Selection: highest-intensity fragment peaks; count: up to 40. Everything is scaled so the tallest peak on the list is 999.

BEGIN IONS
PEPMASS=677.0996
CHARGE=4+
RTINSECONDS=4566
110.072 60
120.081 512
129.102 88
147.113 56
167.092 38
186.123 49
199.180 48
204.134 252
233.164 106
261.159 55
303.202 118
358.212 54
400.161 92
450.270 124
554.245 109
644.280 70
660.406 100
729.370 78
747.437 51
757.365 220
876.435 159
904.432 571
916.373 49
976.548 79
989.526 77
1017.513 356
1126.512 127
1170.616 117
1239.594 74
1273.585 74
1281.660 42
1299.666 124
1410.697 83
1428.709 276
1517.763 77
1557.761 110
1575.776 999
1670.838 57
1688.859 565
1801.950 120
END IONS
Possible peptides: {"FDHPFLFIIFEEH[Carbamidomethyl]TQSPIFVGK": 0.45, "FDHPFLFIIFEEH[Carbamidomethyl]TQSPLFVGK": 0.45}
Leucine and isoleucine cannot be told apart here.
Precursor neutral mass: 2704.369 Da
Peak labels, taking the likeliest candidate: Imm-H = 110.07, Imm-F = 120.08, y1-H2O = 129.10, y1 = 147.11, y2-H2O = 186.12, y2 = 204.13, internal FL-CO = 233.16, internal FL = 261.16, y3 = 303.20, internal PFL = 358.21, b3 = 400.16, y4 = 450.27, b5 = 644.28, y6 = 660.41, a6 = 729.37, y7 = 747.44, b6 = 757.37, a7 = 876.44, b7 = 904.43, y9 = 976.55, a8 = 989.53, b8 = 1017.51, y10 = 1170.62, y11-H2O = 1281.66, y11 = 1299.67, y12-H2O = 1410.70, y12 = 1428.71, y13-H2O = 1557.76, y13 = 1575.78, y14-H2O = 1670.84, y14 = 1688.86, y15 = 1801.95

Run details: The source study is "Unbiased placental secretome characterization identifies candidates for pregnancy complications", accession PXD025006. In terms of species, the sample is from Mus musculus. The digest was prepared with trypsin. For these measurements the instrument was Q Exactive.